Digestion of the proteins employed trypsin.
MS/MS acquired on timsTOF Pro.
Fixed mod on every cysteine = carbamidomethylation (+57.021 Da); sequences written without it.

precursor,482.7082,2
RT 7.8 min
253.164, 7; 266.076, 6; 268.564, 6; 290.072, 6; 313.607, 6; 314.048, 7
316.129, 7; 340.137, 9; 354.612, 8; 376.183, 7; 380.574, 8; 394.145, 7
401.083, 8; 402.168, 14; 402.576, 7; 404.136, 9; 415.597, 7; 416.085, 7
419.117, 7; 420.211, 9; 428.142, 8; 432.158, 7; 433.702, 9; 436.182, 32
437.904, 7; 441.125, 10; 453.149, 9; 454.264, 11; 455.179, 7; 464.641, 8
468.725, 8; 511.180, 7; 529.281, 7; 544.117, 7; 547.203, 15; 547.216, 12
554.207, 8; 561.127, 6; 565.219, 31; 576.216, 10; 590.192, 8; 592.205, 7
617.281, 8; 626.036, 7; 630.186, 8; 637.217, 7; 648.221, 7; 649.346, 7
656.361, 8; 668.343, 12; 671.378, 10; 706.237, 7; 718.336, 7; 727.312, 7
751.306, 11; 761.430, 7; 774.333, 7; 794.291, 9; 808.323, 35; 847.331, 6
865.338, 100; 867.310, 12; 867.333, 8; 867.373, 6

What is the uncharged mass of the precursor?
With 1.00728 as the proton mass, (m/z − 1.00728) × 2 = 963.402 Da.

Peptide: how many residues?
8 residues long.

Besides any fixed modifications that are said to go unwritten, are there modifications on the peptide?
Modifications to report: none.

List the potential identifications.
VGGWECEK
Reliability: 99%
Runners-up: none

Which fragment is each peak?
internal ECE: 419.117
y3: 436.182
y4-18: 547.216
y4: 565.219
y5: 751.306
y6: 808.323
y7-18: 847.331
y7: 865.338

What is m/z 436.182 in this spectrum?
m/z 436.182: y3, the last 3 residues (CEK), charge 1+.